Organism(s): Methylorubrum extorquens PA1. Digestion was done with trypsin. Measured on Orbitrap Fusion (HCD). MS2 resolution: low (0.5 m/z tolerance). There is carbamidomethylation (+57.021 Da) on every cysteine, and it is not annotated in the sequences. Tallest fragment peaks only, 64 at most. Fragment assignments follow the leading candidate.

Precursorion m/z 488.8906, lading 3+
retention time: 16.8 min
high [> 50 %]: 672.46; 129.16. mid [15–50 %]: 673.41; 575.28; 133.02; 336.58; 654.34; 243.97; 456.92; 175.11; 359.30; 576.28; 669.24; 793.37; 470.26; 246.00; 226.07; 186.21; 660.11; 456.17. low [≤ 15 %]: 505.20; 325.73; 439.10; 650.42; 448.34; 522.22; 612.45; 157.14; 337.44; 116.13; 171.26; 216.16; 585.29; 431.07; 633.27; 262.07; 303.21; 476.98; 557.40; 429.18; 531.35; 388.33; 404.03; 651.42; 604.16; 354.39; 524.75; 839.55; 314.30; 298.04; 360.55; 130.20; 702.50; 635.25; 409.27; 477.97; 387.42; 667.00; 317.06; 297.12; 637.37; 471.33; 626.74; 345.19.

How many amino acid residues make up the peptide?
The peptide is 13 residues long.

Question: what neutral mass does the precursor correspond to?
1463.650 Da, where the mass equals 3 times (m/z − 1.00728).

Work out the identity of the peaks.
ion	m/z
b2	129.16
y1-H2O	157.14
y1	175.11
a3	216.16
b3-H2O	226.07
b3	243.97
y2	246.00
b6²⁺	317.06
y3	359.30
y4-H2O or y12³⁺	470.26
y5	575.28
b6	633.27
y6	672.46
y6+i	673.41
b7	793.37

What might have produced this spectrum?
GADKTCCPSEIAR
Probability: 0.99

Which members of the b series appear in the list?
b2, b3, b6 and b7.